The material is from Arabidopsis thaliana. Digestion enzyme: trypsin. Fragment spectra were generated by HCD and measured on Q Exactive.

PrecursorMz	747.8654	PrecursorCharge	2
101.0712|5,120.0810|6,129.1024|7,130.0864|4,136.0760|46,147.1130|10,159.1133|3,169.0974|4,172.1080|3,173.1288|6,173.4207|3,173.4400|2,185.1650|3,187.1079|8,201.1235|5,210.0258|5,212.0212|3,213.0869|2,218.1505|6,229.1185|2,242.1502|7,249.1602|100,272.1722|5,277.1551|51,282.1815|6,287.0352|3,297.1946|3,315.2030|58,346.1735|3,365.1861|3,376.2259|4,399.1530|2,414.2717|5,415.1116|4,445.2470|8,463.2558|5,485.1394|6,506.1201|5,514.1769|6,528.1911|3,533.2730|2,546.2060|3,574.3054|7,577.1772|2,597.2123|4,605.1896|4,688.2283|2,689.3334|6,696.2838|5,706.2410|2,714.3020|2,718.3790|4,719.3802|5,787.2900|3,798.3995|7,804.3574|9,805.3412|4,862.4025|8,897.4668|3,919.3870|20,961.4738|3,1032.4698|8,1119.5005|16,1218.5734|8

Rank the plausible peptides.
YIVSIDDDC(cam)VPAK
Reliability: 99%

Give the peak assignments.
y1-H2O 129.1024; y1-NH3 130.0864; imm(Y) 136.0760; y1 147.1130; int VS-CO 159.1133; int PA 169.0974; int VS 187.1079; y2-NH3 201.1235; y2 218.1505; int ID 229.1185; a2 249.1602; b2 277.1551; y3-H2O 297.1946; y3 315.2030; b3 376.2259; y4 414.2717; b4-H2O 445.2470; b4 463.2558; int DDDC(cam) 506.1201; y5 574.3054; y6 689.3334; y7 804.3574; y8 919.3870; y9 1032.4698; y10 1119.5005; y11 1218.5734

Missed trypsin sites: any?
No missed cleavages.